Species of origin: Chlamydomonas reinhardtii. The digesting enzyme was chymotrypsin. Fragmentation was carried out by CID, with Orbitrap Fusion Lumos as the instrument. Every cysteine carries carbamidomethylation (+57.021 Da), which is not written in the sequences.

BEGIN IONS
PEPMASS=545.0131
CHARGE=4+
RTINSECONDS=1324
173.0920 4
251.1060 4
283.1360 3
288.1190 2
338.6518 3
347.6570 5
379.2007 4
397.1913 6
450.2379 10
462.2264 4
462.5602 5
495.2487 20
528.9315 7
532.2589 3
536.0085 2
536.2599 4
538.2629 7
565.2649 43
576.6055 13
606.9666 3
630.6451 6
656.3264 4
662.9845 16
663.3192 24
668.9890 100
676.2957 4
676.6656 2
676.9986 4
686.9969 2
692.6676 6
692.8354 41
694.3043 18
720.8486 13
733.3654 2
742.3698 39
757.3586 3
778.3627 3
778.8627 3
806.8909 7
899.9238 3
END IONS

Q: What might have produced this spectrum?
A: TADAAAACKRPAAEVEDAKTM (0.99)

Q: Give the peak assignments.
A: 251.11 y2 +TM; 379.20 y3 +K; 450.24 y4 +A; 565.26 y5 +D; 283.14 y5++; 694.30 y6 +E; 347.66 y6++; 397.19 y7++ +V; 606.97 y17+++; 630.65 y18+++ +A; 668.99 y19+++ +D; 692.67 y20+++ +A; 173.09 b2 +TA; 288.12 b3 +D; 692.84 b14++; 462.23 b14+++; 742.37 b15++ +V; 495.25 b15+++; 806.89 b16++ +E; 538.26 b16+++; 576.61 b17+++ +D; 899.92 b18++ +A; 676.67 b20+++ +KT; 676.30 y6-H2O; 338.65 y6-H2O++; 733.37 b15-H2O++; 462.56 b14+++ isotope; 677.00 b20+++ isotope